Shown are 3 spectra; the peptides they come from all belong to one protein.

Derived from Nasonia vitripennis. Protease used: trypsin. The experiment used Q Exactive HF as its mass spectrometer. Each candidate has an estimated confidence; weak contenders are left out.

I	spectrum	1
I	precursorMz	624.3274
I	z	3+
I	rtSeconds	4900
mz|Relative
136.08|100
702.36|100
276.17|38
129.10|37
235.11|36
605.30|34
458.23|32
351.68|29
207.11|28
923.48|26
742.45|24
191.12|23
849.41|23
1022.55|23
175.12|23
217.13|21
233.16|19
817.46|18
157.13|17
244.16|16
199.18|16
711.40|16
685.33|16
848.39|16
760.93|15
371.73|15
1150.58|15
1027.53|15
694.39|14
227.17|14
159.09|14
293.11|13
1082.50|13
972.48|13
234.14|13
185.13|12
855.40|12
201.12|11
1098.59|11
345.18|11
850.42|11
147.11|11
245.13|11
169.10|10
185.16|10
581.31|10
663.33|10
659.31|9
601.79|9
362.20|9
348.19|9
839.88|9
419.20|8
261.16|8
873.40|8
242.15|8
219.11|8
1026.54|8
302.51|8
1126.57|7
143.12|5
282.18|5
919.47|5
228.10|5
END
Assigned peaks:
- 175.12: y1 +R
- 458.23: y4 +GPE
- 605.30: y5 +F
- 702.36: y6 +P
- 351.68: y6^2
- 261.16: b2 +FI
- 923.48: b7
- 1022.55: b8 +V
- 685.33: y6-NH3
- 233.16: a2
- 136.08: immonium Y
Top candidate: FIKEYLEVFPFGPER
Estimated probability: 99%

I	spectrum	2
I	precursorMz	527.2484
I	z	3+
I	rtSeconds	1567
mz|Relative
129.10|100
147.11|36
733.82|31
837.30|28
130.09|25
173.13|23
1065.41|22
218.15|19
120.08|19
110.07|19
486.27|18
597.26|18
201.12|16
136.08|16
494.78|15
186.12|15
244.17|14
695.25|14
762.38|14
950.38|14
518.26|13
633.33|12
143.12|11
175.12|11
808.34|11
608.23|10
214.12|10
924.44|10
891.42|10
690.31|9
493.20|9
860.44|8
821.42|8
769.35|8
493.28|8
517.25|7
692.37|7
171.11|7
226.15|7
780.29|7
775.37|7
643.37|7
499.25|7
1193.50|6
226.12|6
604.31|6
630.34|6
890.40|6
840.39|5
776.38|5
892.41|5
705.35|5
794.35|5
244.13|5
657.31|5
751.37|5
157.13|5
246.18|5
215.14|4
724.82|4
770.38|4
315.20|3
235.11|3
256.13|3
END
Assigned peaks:
- 147.11: y1 +K
- 218.15: y2 +A
- 493.20: y4 +C(cam)D
- 608.23: y5 +D
- 780.29: y7 +GD
- 837.30: y8 +G
- 950.38: y9 +L
- 1065.41: y10 +D
- 1193.50: y11 +K
- 597.26: y11^2
- 690.31: y13^2 +SV
- 733.82: y14^2 +S
- 201.12: b2 +IS
- 630.34: b6
- 129.10: y1-H2O
- 130.09: y1-NH3
- 724.82: y14-H2O^2
- 173.13: a2
- 315.20: internal SVK
Top candidate: ISSVKDLGGDDC(cam)DAK
Estimated probability: 99%

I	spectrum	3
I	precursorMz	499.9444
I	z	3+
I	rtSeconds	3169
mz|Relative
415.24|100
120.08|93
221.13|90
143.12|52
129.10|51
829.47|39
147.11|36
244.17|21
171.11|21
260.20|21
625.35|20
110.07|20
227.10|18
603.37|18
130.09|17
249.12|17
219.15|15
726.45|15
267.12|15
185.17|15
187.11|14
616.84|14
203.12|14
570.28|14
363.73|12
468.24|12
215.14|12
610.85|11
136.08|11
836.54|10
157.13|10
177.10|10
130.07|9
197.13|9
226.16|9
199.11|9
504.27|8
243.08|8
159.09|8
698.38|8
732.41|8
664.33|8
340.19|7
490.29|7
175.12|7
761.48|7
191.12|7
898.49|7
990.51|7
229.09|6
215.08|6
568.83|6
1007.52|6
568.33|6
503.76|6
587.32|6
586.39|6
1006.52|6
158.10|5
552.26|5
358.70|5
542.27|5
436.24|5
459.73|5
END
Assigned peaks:
- 147.11: y1 +K
- 260.20: y2 +L
- 586.39: y5 +LNV
- 836.54: y7 +HL
- 568.33: y10^2 +NGQ
- 625.35: y11^2 +N
- 249.12: b2 +TF
- 570.28: b10^2
- 129.10: y1-H2O
- 130.09: y1-NH3
- 616.84: y11-NH3^2
- 221.13: a2
- 110.07: immonium H
- 120.08: immonium F
- 568.83: y10^2 13C
Top candidate: TFNNGQHLLNVLK
Estimated probability: 99%

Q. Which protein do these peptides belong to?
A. Uncharacterized protein (100115174, A0A7M7LL76).

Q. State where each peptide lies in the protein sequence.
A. FIKEYLEVFPFGPER (98-112), TFNNGQHLLNVLK (333-345), ISSVKDLGGDDCDAK (352-366).

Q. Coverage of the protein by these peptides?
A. Sequence coverage is 10% (43 of 432 residues).